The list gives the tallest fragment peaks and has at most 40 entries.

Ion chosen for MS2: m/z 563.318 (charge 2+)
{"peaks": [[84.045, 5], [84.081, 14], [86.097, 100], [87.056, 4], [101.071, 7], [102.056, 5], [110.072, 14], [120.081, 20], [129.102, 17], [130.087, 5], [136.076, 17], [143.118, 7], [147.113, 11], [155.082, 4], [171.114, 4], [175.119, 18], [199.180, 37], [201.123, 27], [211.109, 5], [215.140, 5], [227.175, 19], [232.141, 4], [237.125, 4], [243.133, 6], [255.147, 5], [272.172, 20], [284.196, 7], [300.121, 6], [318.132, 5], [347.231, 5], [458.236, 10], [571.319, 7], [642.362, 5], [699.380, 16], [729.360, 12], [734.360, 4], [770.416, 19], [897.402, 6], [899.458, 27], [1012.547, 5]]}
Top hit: ILEAGALGEPR
P(correct): 0.99
Calculated mass: 1124.6190 Da | Protein: Acetyltransferase, GNAT family (MXAN_1390, Q1DCH6) | Location: 50-60 | Taxon: Myxococcus xanthus | Observed mass: 1124.621 Da
Fragment assignments: 84.045 = imm E-H2O, 86.097 = imm L/I, 102.056 = imm E, 143.118 = internal LG-CO, 171.114 = internal LG, 175.119 = y1, 199.180 = a2, 215.140 = internal LE-CO, 227.175 = b2, 243.133 = internal LE, 255.147 = y2-NH3, 272.172 = y2, 458.236 = y4, 571.319 = y5, 642.362 = y6, 699.380 = y7, 770.416 = y8, 899.458 = y9, 1012.547 = y10

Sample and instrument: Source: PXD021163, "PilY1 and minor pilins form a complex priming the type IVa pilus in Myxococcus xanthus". In terms of species, the sample is from Myxococcus xanthus DK 1622. Recorded for this sample: strain: DK1622 derivative. Digestion of the proteins employed trypsin. The experiment used Q Exactive as its mass spectrometer.